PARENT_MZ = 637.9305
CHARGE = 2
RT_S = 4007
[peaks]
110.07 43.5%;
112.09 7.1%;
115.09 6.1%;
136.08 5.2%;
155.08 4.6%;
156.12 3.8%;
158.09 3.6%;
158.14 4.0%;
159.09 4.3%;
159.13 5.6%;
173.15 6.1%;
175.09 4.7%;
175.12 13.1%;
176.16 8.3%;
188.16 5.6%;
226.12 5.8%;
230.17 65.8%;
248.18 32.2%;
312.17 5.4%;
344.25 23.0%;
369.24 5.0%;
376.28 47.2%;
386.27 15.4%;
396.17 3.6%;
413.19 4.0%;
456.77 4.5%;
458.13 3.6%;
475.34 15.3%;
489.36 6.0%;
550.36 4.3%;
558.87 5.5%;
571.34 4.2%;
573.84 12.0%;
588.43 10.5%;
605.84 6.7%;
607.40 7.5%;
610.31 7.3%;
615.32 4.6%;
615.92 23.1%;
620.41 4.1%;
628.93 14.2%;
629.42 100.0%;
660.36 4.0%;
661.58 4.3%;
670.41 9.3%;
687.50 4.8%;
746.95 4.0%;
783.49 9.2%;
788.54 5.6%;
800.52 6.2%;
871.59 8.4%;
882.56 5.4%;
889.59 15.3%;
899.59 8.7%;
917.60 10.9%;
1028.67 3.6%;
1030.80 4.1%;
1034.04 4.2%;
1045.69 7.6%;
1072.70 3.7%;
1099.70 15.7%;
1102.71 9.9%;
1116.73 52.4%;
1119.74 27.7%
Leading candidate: (tmt)-RTTVLVK(tmt)
Estimated confidence: 99%
Modified residues: a TMT 6/10/11-plex tag on the N-terminus and a TMT 6/10/11-plex tag on K7
Calculated monoisotopic mass: 1273.8488 Da
Mass error: -1.8 ppm
Share of listed intensity explained: 47%
Cleavages seen: 6 of 6
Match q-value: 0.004
From protein: Alpha-2-macroglobulin (A2M, Q7SIH1)
Location: 117-123
Organism: Bos taurus
Neutral mass: 1273.846 Da
Residues whose order the peaks leave open: none
Identified fragments:
376.28 y1
475.34 y2
588.43 y3
687.50 y4
344.25 y4(2+)
788.54 y5
889.59 y6
386.27 b1
800.52 b5
899.59 b6
871.59 y6-18
571.34 b3-17
670.41 b4-17
783.49 b5-17
882.56 b6-17
628.93 prec-18(2+)
629.42 prec-17(2+)
112.09 Imm-R-17
230.17 intact tag

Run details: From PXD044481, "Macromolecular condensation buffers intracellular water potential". Sample source (organism): Mus musculus. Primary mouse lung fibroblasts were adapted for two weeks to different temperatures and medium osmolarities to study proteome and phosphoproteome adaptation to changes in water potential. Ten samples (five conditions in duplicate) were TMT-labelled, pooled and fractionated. Sample details: material: primary lung fibroblasts; tmt channels: control, hypoosmotic, hyperosmotic, low temperature, high temperature (duplicates) mixed in one run. Digested with trypsin. These are HCD spectra acquired on Q Exactive.